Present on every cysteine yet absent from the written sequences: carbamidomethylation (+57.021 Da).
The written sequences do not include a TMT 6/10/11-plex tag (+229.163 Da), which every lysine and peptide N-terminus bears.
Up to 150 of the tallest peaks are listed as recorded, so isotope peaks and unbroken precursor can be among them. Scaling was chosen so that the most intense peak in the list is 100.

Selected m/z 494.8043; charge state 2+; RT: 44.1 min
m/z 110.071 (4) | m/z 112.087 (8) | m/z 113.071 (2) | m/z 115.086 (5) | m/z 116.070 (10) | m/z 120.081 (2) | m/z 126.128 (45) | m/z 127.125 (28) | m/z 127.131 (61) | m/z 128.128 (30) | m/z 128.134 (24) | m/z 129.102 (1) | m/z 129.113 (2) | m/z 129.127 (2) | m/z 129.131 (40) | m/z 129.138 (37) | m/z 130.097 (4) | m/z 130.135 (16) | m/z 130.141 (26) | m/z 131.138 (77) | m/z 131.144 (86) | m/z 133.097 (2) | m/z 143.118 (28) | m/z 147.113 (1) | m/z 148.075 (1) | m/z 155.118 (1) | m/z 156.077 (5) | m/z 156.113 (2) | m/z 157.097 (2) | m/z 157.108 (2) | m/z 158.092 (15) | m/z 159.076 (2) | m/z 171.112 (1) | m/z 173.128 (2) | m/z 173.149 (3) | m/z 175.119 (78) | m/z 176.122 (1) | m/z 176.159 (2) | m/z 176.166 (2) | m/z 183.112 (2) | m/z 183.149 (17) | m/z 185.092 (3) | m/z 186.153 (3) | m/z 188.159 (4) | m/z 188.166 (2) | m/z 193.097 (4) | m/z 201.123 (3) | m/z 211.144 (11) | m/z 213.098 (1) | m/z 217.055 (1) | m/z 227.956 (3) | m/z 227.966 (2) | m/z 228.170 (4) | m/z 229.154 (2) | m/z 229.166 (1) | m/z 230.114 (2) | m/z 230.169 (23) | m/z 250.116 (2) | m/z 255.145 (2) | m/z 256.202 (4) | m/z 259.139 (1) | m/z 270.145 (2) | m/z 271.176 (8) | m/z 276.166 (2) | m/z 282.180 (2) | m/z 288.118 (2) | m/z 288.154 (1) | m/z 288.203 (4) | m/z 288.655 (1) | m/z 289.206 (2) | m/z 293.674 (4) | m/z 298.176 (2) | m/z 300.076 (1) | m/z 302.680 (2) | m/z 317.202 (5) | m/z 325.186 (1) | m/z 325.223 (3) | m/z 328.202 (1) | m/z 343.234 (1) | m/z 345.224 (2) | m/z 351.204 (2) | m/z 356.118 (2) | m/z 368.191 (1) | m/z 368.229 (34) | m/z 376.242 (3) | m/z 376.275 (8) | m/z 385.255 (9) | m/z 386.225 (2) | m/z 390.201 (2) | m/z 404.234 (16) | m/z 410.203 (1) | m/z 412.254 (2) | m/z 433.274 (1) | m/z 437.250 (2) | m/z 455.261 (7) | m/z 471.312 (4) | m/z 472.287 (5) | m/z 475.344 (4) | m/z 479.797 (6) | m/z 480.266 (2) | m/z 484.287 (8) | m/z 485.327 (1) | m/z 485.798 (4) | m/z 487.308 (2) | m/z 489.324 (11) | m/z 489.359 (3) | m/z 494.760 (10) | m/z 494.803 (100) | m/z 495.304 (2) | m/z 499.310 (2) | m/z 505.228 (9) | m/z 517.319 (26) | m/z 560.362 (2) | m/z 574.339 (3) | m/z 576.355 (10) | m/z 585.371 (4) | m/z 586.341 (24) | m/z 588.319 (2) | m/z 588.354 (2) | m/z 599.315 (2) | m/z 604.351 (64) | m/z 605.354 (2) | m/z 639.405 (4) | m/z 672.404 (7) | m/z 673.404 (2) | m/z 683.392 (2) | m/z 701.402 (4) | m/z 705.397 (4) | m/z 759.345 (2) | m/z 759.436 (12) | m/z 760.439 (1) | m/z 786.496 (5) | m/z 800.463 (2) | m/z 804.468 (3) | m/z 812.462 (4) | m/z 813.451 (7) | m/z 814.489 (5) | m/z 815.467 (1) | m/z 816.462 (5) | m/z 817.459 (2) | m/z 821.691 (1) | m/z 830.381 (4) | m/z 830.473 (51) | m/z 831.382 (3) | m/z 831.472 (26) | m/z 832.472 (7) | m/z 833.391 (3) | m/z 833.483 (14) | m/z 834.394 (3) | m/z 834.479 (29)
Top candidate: SSLSPLR (99%)
Mods: only the fixed ones | Calculated mass: 987.5916 Da | Backbone bonds with an ion: 6 of 6 | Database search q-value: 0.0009 | Protein match: Uncharacterized protein CG45076 (CG45076, C0HK92) | Location: 150-156 | Measured neutral mass: 987.594 Da
Annotation: Imm-R-NH3 at 112.087; tag reporter at 126.128; tag reporter at 127.125; tag reporter at 127.131; tag reporter at 128.128; tag reporter at 128.134; Imm-R at 129.113; tag reporter at 129.127; tag reporter at 129.131; tag reporter at 129.138; tag reporter at 130.135; tag reporter at 130.141; tag reporter at 131.138; tag reporter at 131.144; internal SP-CO at 157.097; y1-H2O at 157.108; y1-NH3 at 158.092; internal SL-CO at 173.128; y1 at 175.119; y1 M+1 at 176.122; internal SL-H2O at 183.112; internal PL-CO at 183.149; internal SP at 185.092; internal SL at 201.123; internal PL at 211.144; cleaved tag at 230.169; internal SLS-H2O at 270.145; y2-NH3 at 271.176; internal SLS at 288.154; y2 at 288.203; internal LSP at 298.176; b1 at 317.202; y3-NH3 at 368.229; a2 at 376.242; y3 at 385.255; b2-H2O at 386.225; b2 at 404.234; y4-NH3 at 455.261; y4 at 472.287; precursor-H2O²⁺ at 485.798; a3 at 489.324; precursor²⁺ at 494.803; precursor²⁺ M+1 at 495.304; b3-H2O at 499.310; b3 at 517.319; a4 at 576.355; y5 at 585.371; b4-H2O at 586.341; b4 at 604.351; b4 M+1 at 605.354; y6 at 672.404; a5 at 673.404; b5-H2O at 683.392; b5 at 701.402; a6 at 786.496; b6 at 814.489

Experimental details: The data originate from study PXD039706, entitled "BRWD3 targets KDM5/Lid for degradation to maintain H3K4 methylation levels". Sample organism: Drosophila melanogaster. The sample: material: embryos; time: 18-24 h after egg laying; extract: anti-HA immunoprecipitation; mixed conditions: BRWD3-HA IP and Oregon-R control IP, 3 replicates each. Peptides were generated by digestion with trypsin. Note that the data were acquired on Orbitrap Fusion with HCD fragmentation.